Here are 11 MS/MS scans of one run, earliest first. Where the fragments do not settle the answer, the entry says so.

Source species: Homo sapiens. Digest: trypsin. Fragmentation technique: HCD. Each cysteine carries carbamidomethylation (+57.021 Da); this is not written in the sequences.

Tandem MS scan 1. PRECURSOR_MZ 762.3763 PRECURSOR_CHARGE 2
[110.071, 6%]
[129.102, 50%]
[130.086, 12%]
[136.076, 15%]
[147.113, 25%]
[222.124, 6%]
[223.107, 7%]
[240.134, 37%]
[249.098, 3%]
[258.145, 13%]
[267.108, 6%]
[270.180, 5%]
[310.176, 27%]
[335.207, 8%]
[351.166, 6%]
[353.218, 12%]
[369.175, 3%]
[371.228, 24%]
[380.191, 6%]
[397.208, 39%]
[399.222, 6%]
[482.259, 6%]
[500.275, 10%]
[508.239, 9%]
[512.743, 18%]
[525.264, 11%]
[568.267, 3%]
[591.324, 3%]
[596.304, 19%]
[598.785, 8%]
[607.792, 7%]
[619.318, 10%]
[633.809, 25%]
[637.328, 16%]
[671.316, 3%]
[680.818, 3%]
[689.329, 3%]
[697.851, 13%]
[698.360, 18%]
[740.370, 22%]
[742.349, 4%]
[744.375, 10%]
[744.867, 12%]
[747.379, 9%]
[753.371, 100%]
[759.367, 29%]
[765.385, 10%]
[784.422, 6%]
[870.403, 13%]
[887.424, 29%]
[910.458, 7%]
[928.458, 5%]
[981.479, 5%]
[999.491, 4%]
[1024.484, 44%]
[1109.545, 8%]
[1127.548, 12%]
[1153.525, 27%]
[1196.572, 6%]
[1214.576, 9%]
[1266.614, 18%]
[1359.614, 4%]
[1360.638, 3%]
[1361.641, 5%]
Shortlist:
1. EKLEHQYAQSYK - 99%
PTMs: none
Backbone bonds with an ion: 11 of 11
Interpreted peaks: 147.113: y1 +K, 310.176: y2 +Y, 397.208: y3 +S, 525.264: y4 +Q, 596.304: y5 +A, 759.367: y6 +Y, 380.191: y6(2+), 887.424: y7 +Q, 1024.484: y8 +H, 512.743: y8(2+), 1153.525: y9 +E, 1266.614: y10 +L, 633.809: y10(2+), 697.851: y11(2+) +K, 258.145: b2 +EK, 371.228: b3 +L, 500.275: b4 +E, 637.328: b5 +H, 765.385: b6 +Q, 928.458: b7 +Y, 999.491: b8 +A, 1127.548: b9 +Q, 1214.576: b10 +S, 607.792: b10(2+), 689.329: b11(2+) +Y, 129.102: y1-H2O, 130.086: y1-NH3, 508.239: y4-NH3, 742.349: y6-NH3, 870.403: y7-NH3, 568.267: y9-H2O(2+), 240.134: b2-H2O, 353.218: b3-H2O, 482.259: b4-H2O, 619.318: b5-H2O, 747.379: b6-H2O, 981.479: b8-H2O, 1109.545: b9-H2O, 1196.572: b10-H2O, 598.785: b10-H2O(2+), 680.818: b11-NH3(2+), 753.371: p-H2O(2+), 249.098: internal EH-H2O, 267.108: internal EH, 110.071: immonium H, 136.076: immonium Y

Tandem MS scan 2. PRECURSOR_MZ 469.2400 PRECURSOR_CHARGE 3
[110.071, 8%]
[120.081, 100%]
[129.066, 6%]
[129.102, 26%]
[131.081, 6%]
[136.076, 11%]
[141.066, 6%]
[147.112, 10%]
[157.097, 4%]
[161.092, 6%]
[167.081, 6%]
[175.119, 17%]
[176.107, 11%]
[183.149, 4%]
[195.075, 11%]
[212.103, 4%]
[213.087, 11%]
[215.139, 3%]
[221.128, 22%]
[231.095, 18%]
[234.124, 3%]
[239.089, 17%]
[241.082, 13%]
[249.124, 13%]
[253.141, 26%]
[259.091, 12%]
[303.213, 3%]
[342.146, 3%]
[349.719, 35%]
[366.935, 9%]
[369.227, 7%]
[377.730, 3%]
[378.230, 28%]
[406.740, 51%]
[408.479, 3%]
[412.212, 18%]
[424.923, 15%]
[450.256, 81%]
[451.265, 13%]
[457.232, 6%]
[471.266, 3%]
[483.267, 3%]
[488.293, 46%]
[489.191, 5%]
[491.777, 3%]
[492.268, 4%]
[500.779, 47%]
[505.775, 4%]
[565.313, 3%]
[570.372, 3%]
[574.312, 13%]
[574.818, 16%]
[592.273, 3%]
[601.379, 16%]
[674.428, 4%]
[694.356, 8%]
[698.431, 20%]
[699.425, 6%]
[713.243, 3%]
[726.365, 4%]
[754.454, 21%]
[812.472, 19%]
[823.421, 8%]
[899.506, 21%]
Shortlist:
1. EEFTSGGPLGQKR - 99%
PTMs: none
Backbone bonds with an ion: 10 of 12
Interpreted peaks: 175.119: y1 +R, 303.213: y2 +K, 488.293: y4 +GQ, 601.379: y5 +L, 698.431: y6 +P, 349.719: y6(2+), 378.230: y7(2+) +G, 812.472: y8 +G, 406.740: y8(2+), 899.506: y9 +S, 450.256: y9(2+), 500.779: y10(2+) +T, 574.312: y11(2+) +F, 259.091: b2 +EE, 471.266: y4-NH3, 491.777: y10-H2O(2+), 492.268: y10-NH3(2+), 565.313: y11-H2O(2+), 241.082: b2-H2O, 489.191: b4-H2O, 231.095: a2, 212.103: internal GGP, 221.128: internal FT-CO, 249.124: internal FT, 120.081: immonium F, 574.818: y11(2+) iso1

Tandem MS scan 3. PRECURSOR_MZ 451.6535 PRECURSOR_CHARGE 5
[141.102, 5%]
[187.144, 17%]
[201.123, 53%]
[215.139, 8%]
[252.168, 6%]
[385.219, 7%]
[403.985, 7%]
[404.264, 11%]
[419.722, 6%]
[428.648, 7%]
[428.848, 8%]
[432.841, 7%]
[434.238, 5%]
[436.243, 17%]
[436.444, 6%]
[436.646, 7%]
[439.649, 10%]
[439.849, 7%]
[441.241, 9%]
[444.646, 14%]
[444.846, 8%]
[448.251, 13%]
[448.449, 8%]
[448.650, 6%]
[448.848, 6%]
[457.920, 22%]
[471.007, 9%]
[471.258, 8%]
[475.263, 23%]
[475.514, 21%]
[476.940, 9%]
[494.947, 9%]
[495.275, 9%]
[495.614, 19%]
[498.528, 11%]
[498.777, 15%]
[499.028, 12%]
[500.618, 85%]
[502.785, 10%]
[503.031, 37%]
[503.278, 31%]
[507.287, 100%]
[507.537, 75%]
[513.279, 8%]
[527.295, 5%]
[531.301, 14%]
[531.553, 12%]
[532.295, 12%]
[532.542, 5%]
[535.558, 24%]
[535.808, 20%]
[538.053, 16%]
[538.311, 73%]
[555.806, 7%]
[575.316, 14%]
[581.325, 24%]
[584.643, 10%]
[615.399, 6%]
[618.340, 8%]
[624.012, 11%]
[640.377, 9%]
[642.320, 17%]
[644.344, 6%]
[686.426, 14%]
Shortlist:
1. DLRQELAVRERQQEVTRK - 90%
PTMs: none
Backbone bonds with an ion: 8 of 17
Interpreted peaks: 404.264: y3 +TRK, 252.168: y4(2+) +V, 476.940: y11(3+), 500.618: y12(3+) +A, 538.311: y13(3+) +L, 581.325: y14(3+) +E, 624.012: y15(3+) +Q, 428.648: y17(5+) +LR, 385.219: b3 +DLR, 513.279: b4 +Q, 642.320: b5 +E, 584.643: b14(3+), 201.123: a2, 448.251: p-NH3(5+), 527.295: internal LRQE, 428.848: y17(5+) iso1, 448.449: p-NH3(5+) iso1, 448.650: p-NH3(5+) iso2, 448.848: p-NH3(5+) iso3

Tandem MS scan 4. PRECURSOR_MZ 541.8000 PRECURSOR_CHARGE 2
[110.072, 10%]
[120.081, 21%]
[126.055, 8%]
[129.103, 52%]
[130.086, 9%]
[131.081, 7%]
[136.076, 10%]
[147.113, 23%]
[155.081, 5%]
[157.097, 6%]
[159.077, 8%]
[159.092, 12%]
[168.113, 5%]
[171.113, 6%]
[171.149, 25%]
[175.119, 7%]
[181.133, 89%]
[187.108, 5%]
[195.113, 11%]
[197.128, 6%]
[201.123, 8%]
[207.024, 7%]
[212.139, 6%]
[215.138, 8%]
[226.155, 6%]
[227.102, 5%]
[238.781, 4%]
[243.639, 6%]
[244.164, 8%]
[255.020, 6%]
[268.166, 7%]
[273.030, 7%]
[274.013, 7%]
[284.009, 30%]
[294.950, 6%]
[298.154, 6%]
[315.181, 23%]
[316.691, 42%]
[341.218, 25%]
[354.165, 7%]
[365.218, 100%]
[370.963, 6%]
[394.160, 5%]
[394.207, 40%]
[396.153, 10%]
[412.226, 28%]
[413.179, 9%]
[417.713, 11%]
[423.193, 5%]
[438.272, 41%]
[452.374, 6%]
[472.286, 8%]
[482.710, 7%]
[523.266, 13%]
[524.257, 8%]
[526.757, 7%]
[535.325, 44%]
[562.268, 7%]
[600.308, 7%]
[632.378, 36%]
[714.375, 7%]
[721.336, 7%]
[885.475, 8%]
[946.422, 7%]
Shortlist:
1. (pyro)-QELPPPPPPK - 99%
PTMs: cyclisation to pyroglutamate on the N-terminus
Backbone bonds with an ion: 7 of 9
Interpreted peaks: 147.113: y1 +K, 244.164: y2 +P, 341.218: y3 +P, 438.272: y4 +P, 535.325: y5 +P, 268.166: y5(2+), 632.378: y6 +P, 316.691: y6(2+), 365.218: y7(2+) +P, 354.165: b3 +(pyro)-QEL, 129.103: y1-H2O, 130.086: y1-NH3, 226.155: y2-H2O

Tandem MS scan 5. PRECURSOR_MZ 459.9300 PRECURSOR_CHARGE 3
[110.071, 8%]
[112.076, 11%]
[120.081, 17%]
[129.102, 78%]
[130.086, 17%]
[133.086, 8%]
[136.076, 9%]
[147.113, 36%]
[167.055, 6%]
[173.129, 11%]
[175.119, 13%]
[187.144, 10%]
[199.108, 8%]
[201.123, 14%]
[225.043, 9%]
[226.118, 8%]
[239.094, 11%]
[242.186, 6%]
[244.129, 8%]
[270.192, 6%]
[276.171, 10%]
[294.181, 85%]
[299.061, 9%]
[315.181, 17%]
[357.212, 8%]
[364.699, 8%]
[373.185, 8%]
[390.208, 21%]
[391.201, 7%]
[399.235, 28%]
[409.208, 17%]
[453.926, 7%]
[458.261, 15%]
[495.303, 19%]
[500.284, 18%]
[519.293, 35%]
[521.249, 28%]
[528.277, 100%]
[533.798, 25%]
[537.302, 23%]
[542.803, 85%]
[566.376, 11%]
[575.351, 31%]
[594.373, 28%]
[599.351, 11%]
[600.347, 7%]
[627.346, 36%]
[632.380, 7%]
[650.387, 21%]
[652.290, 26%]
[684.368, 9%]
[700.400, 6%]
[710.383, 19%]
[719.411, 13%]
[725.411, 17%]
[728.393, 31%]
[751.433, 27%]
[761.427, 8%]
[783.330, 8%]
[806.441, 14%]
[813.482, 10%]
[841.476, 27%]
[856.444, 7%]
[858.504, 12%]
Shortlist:
1. RLEEVTLKDFK - 99%
PTMs: none
Backbone bonds with an ion: 9 of 10
Interpreted peaks: 147.113: y1 +K, 294.181: y2 +F, 409.208: y3 +D, 537.302: y4 +K, 650.387: y5 +L, 751.433: y6 +T, 270.192: b2 +RL, 399.235: b3 +E, 528.277: b4 +E, 627.346: b5 +V, 728.393: b6 +T, 364.699: b6(2+), 841.476: b7 +L, 542.803: b9(2+) +KD, 129.102: y1-H2O, 130.086: y1-NH3, 276.171: y2-H2O, 391.201: y3-H2O, 519.293: y4-H2O, 632.380: y5-H2O, 710.383: b6-H2O, 533.798: b9-H2O(2+), 500.284: a4, 599.351: a5, 700.400: a6, 813.482: a7, 453.926: p-H2O(3+), 173.129: internal VT-CO, 201.123: internal VT, 242.186: internal LK, 244.129: internal KD, 357.212: internal LKD, 458.261: internal TLKD, 120.081: immonium F

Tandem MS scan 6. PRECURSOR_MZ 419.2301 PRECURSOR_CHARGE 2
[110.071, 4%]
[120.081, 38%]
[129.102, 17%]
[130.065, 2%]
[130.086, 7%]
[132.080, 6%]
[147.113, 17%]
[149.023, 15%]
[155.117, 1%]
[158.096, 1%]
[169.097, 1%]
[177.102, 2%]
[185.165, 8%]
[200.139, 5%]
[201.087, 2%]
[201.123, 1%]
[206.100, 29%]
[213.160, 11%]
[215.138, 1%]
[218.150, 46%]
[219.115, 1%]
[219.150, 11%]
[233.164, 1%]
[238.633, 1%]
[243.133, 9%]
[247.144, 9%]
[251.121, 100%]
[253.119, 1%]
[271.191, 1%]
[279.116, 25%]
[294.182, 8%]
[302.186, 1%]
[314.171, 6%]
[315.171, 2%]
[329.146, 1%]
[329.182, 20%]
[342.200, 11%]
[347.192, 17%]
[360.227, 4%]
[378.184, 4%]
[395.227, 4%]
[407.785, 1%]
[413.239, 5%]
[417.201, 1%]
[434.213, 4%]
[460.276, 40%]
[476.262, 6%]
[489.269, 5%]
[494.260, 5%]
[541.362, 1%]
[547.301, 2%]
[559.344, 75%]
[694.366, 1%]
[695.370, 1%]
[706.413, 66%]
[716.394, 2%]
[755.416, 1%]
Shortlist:
1. MFVLEAK - 99%
PTMs: none
Backbone bonds with an ion: 6 of 6
Interpreted peaks: 147.113: y1 +K, 218.150: y2 +A, 347.192: y3 +E, 460.276: y4 +L, 559.344: y5 +V, 706.413: y6 +F, 279.116: b2 +MF, 378.184: b3 +V, 129.102: y1-H2O, 130.086: y1-NH3, 200.139: y2-H2O, 201.123: y2-NH3, 329.182: y3-H2O, 251.121: a2, 185.165: internal VL-CO, 201.087: internal EA, 213.160: internal VL, 215.138: internal LE-CO, 219.150: internal FV-CO, 243.133: internal LE, 247.144: internal FV, 314.171: internal LEA, 342.200: internal VLE, 360.227: internal FVL, 413.239: internal VLEA, 489.269: internal FVLE, 120.081: immonium F

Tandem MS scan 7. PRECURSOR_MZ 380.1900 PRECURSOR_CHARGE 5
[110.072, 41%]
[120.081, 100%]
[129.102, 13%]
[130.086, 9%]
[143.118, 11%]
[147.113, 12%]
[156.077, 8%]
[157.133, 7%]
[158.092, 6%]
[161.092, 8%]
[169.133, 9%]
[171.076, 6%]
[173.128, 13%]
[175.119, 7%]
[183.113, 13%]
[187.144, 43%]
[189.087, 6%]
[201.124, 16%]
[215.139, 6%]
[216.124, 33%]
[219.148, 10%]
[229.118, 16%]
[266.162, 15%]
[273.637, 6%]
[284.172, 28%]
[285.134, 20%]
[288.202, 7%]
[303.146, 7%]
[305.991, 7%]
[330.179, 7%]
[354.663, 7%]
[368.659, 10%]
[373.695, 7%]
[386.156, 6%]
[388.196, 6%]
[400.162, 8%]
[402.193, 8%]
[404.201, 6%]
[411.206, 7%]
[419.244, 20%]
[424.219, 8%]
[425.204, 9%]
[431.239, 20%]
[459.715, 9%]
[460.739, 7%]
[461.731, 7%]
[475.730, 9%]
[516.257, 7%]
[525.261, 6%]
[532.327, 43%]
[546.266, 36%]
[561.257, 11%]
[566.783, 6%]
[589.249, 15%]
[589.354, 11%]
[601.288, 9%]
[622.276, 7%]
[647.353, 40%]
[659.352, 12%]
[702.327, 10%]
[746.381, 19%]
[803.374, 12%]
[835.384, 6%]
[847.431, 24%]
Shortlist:
1. TLNAHEHFVTSLDFHK picked at isotope +1 - 75%
2. TLN(deam)AHEHFVTSLDFHK - 15%
Interpreted peaks (first sequence): 147.113: y1 +K, 284.172: y2 +H, 431.239: y3 +F, 216.124: y3(2+), 546.266: y4 +D, 273.637: y4(2+), 659.352: y5 +L, 330.179: y5(2+), 746.381: y6 +S, 373.695: y6(2+), 847.431: y7 +T, 424.219: y7(2+), 215.139: b2 +TL, 803.374: b7, 402.193: b7(2+), 475.730: b8(2+) +F, 525.261: b9(2+) +V, 129.102: y1-H2O, 130.086: y1-NH3, 266.162: y2-H2O, 516.257: b9-H2O(2+), 566.783: b10-H2O(2+), 187.144: a2, 161.092: internal TS-CO, 171.076: internal TS-H2O, 173.128: internal VT-CO, 183.113: internal VT-H2O, 189.087: internal TS, 201.124: internal VT, 229.118: internal LD, 285.134: internal HF, 400.162: internal DFH, 110.072: immonium H, 120.081: immonium F

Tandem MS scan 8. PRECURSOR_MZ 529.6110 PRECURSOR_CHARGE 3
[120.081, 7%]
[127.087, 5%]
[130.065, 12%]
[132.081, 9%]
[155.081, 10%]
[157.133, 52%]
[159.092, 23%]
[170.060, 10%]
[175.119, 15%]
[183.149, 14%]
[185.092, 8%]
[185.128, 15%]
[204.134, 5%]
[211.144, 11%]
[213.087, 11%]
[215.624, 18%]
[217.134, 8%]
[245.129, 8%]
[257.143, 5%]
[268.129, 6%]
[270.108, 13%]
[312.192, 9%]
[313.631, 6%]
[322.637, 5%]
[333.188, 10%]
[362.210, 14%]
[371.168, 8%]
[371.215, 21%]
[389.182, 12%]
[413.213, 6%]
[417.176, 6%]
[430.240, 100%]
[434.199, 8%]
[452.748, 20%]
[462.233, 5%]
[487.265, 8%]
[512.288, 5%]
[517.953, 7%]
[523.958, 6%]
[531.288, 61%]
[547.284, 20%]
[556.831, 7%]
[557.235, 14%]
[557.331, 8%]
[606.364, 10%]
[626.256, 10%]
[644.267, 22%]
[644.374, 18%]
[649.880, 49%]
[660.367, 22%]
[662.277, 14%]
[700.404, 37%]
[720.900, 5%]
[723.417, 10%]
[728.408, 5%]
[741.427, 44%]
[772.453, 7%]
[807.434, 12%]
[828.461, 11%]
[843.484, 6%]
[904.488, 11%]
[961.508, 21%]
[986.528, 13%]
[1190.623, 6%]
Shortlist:
1. AIPN(deam)GFGTSPLTPSAR - 99%
PTMs: deamidation on N4
Backbone bonds with an ion: 10 of 15
Interpreted peaks: 175.119: y1 +R, 333.188: y3 +SA, 430.240: y4 +P, 215.624: y4(2+), 531.288: y5 +T, 644.374: y6 +L, 741.427: y7 +P, 371.215: y7(2+), 828.461: y8 +S, 986.528: y10 +GT, 1190.623: y12 +GF, 185.128: b2 +AI, 413.213: y4-NH3, 257.143: y5-H2O(2+), 723.417: y7-H2O, 362.210: y7-H2O(2+), 157.133: a2, 183.149: internal IP-CO, 185.092: internal SP, 211.144: internal IP, 213.087: internal PN(deam), 270.108: internal PN(deam)G, 312.192: internal PLT, 417.176: internal PN(deam)GF, 120.081: immonium F

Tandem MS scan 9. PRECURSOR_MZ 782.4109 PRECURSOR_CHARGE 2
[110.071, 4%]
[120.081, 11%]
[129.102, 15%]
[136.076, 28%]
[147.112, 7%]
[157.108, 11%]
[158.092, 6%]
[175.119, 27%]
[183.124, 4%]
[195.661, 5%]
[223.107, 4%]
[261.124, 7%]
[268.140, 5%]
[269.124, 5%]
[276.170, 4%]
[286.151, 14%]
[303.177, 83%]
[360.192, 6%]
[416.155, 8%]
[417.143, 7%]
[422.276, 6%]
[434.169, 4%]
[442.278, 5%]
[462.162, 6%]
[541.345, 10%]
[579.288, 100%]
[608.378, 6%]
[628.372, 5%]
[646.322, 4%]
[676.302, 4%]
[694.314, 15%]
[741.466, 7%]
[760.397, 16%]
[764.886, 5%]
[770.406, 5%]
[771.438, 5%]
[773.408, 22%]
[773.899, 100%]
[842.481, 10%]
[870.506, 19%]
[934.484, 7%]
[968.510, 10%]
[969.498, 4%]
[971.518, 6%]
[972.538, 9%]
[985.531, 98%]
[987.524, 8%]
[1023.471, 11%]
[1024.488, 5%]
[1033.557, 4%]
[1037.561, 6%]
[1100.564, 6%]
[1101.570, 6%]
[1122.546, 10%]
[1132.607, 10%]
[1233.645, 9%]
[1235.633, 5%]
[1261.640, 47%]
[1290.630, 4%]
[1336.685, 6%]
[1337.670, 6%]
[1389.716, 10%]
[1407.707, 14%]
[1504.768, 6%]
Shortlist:
1. RATIVSLEDFEQR - 99%
PTMs: none
Backbone bonds with an ion: 12 of 12
Interpreted peaks: 175.119: y1 +R, 303.177: y2 +Q, 579.288: y4 +FE, 694.314: y5 +D, 1023.471: y8 +SLE, 1122.546: y9 +V, 1235.633: y10 +I, 1336.685: y11 +T, 1407.707: y12 +A, 442.278: b4, 541.345: b5 +V, 628.372: b6 +S, 741.466: b7 +L, 870.506: b8 +E, 985.531: b9 +D, 1132.607: b10 +F, 1261.640: b11 +E, 1389.716: b12 +Q, 157.108: y1-H2O, 158.092: y1-NH3, 286.151: y2-NH3, 676.302: y5-H2O, 968.510: b9-NH3, 1233.645: a11, 773.408: p-H2O(2+), 773.899: p-NH3(2+), 120.081: immonium F

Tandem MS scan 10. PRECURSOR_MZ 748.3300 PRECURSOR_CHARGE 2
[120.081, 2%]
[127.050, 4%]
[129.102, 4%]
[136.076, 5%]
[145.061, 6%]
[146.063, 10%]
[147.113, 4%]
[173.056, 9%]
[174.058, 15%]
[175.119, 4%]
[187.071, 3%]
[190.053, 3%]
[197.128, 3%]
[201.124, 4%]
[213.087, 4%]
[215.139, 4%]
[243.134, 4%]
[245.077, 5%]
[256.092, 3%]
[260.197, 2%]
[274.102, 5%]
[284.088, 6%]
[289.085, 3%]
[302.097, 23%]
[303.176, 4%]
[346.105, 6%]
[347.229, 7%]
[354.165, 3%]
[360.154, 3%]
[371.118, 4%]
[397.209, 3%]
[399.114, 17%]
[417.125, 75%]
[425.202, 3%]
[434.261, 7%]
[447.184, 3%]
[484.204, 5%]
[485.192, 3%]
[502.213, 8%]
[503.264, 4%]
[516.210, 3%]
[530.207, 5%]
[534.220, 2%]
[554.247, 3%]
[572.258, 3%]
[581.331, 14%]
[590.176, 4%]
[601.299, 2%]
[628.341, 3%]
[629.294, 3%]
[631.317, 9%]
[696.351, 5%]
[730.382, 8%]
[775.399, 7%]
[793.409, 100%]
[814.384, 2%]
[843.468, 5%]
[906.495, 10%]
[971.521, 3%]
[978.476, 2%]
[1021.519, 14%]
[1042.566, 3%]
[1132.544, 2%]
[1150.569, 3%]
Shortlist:
1. (ac)-MDGEDIPDFSSLK - 90%
PTMs: acetylation on the N-terminus
Backbone bonds with an ion: 12 of 12
Interpreted peaks: 147.113: y1 +K, 260.197: y2 +L, 347.229: y3 +S, 434.261: y4 +S, 581.331: y5 +F, 696.351: y6 +D, 793.409: y7 +P, 397.209: y7(2+), 906.495: y8 +I, 1021.519: y9 +D, 1150.569: y10 +E, 174.058: b1 +(ac)-M, 289.085: b2 +D, 346.105: b3 +G, 590.176: b5 +ED, 129.102: y1-H2O, 775.399: y7-H2O, 1132.544: y10-H2O, 146.063: a1, 145.061: internal DG-CO, 173.056: internal DG, 187.071: internal GE, 201.124: internal SL, 213.087: internal PD, 245.077: internal ED, 284.088: internal DGE-H2O, 302.097: internal DGE, 360.154: internal PDF, 417.125: internal DGED, 447.184: internal PDFS, 534.220: internal PDFSS, 120.081: immonium F

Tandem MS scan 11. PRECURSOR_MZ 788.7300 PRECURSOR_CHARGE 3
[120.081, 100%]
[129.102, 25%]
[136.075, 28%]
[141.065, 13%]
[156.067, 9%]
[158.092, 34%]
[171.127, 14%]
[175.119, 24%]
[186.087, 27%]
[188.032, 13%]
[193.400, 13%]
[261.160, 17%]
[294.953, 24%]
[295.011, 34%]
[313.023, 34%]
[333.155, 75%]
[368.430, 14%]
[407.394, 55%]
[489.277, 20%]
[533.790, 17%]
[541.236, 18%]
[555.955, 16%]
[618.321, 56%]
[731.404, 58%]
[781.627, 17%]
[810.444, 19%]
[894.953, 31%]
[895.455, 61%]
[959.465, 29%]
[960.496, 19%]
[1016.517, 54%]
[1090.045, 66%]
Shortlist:
1. NAFLESELDEKENLLESVQR picked at isotope +1 - 90%
PTMs: none
Backbone bonds with an ion: 8 of 19
Interpreted peaks: 175.119: y1 +R, 489.277: y4 +SVQ, 618.321: y5 +E, 731.404: y6 +L, 894.953: y15(2+), 959.465: y16(2+) +E, 186.087: b2 +NA, 333.155: b3 +F, 158.092: a2, 261.160: internal FL, 120.081: immonium F, 895.455: y15(2+) iso1